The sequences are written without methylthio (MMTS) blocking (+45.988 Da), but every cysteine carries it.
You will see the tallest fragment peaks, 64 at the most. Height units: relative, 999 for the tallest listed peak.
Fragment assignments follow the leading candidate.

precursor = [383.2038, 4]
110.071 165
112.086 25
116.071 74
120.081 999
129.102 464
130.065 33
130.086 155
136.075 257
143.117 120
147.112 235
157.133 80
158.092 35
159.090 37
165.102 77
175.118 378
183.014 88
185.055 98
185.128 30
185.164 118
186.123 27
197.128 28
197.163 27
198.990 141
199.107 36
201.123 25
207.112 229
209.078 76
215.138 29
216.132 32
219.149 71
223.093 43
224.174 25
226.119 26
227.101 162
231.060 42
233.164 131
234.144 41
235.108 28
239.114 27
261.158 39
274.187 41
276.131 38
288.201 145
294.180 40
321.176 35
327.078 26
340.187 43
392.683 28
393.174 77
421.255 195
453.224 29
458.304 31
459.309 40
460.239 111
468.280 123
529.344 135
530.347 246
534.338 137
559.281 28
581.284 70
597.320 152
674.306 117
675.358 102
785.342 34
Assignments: {"110.071": "H immonium", "120.081": "F immonium", "129.102": "y1-H2O", "130.086": "y1-NH3", "147.112": "y1", "216.132": "y2-H2O", "224.174": "b2-H2O", "234.144": "y2", "321.176": "y3", "340.187": "int. IPE", "392.683": "y7-H2O(2+)", "393.174": "y7-NH3(2+)", "468.280": "b4", "559.281": "y5", "674.306": "y6", "785.342": "y7-NH3"}
Sequence: KIPEIFQDTHSSK
Confidence: 99%
Modifications: none
Molecular formula: C68H108N18O22
Precursor error: -1.6 ppm
Cleavages seen: 6 of 12
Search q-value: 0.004
Protein: SED5-binding protein 2 (SFB2, P53953)
Observed mass: 1528.786 Da

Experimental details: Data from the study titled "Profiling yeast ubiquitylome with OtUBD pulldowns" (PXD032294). Organism of origin: Saccharomyces cerevisiae. Yeast grown in YPD to mid-log phase and lysed by cryogrinding with NEM. Lysate was native or urea-denatured, then pulled down with OtUBD or control resin and eluted with glycine pH 2.5. Proteins were MMTS-alkylated, trypsin-digested and analysed by LC-MS/MS on a Q Exactive. Sample details: material: whole cell lysate, affinity pulldown eluate; medium: YPD; time: mid-exponential phase. Enzyme: trypsin. The peptides were measured on Q Exactive.